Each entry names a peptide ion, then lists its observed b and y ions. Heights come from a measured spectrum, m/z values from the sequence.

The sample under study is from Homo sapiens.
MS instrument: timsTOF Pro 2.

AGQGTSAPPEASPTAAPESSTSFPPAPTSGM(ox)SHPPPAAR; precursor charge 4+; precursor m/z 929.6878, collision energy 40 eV
608.352 410 y6
661.320 835 y13++
745.364 672 y15++
793.891 835 y16++
867.425 999 y17++
967.448 229 b11
1394.655 377 b16

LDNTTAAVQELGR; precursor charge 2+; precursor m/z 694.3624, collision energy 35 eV
232.140 569 y2
343.161 152 b3
345.224 569 y3
444.209 480 b4
474.267 354 y4
545.257 266 b5
602.326 696 y5
616.294 303 b6
687.331 139 b7
701.394 822 y6
772.431 961 y7
786.399 126 b8
843.468 999 y8
944.516 658 y9
1043.500 303 b10
1045.564 266 y10
1156.584 126 b11
1159.607 126 y11

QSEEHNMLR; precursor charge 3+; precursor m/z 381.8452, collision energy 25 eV
288.203 824 y2
335.676 999 y5++
419.243 701 y3
464.719 193 y7++
533.286 806 y4
670.345 946 y5
799.388 350 y6

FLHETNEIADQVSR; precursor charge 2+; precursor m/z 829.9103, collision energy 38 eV
398.219 999 b3
489.278 439 y4
527.261 454 b4
604.305 484 y5
628.309 379 b5
675.342 984 y6
742.352 651 b6
788.426 439 y7
871.394 333 b7
1031.512 379 y9
1055.516 605 b9
1170.543 151 b10

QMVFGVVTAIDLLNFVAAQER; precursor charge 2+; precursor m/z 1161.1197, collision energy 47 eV
432.220 240 y3
503.257 599 y4
563.265 559 b5
574.294 639 y5
662.333 400 b6
761.401 519 b7
820.431 899 y7
862.449 999 b8
934.474 779 y8
1161.597 579 b11
1275.669 480 y11
1388.753 240 y12

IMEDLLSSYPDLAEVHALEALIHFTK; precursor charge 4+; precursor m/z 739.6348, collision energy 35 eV
395.229 166 y3
489.201 636 b4
532.288 878 y4
602.285 515 b5
645.372 394 y5
689.896 439 y12++
715.370 363 b6
829.493 166 y7
952.517 999 y17++
1077.565 379 y19++
1142.657 439 y10

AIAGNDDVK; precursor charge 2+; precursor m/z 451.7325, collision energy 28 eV
246.181 454 y2
361.208 270 y3
427.230 296 b5
476.235 163 y4
590.278 66 y5
647.299 683 y6
718.337 999 y7
756.352 51 b8